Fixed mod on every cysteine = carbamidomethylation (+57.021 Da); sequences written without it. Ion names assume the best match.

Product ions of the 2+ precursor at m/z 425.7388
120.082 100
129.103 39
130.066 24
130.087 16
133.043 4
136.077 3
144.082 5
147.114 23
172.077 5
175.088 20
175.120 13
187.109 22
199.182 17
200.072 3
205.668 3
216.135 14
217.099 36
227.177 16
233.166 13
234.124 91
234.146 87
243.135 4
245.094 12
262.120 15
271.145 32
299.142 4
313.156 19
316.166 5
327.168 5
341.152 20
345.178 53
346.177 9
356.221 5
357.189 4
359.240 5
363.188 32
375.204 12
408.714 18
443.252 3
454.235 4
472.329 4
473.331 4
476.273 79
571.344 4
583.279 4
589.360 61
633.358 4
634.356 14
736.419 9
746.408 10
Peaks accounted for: 120.082 is imm. F | 129.103 is y1-H2O | 130.087 is y1-NH3 | 147.114 is y1 | 199.182 is int LL-CO | 216.135 is y2-H2O | 227.177 is int LL | 234.124 is a2 | 234.146 is y2 | 243.135 is int LE | 245.094 is b2-NH3 | 262.120 is b2 | 345.178 is y3-H2O | 356.221 is int LLE | 357.189 is b3-H2O | 363.188 is y3 | 375.204 is b3 | 443.252 is int LLES | 476.273 is y4 | 571.344 is y5-H2O | 589.360 is y5 | 736.419 is y6
First choice: NFLLESK
How sure: 99%
Not ruled out: none
Modified residues: none | Formula: C39H63N9O12 | Calculated mass: 849.4596 Da | Mass error: +4.0 ppm | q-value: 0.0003 | Neutral mass: 849.463 Da | Residues the ladder does not order: none

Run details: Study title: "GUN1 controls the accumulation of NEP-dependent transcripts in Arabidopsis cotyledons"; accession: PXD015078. Sample origin: Arabidopsis thaliana. Experimental condition: strain: Col-0; genotype: wild type; material: seedlings (cotyledons); treatment: none (no lincomycin); time: 6 days after sowing; extract: soluble protein fraction. The proteins had been digested by trypsin. The peptides were measured on Q Exactive.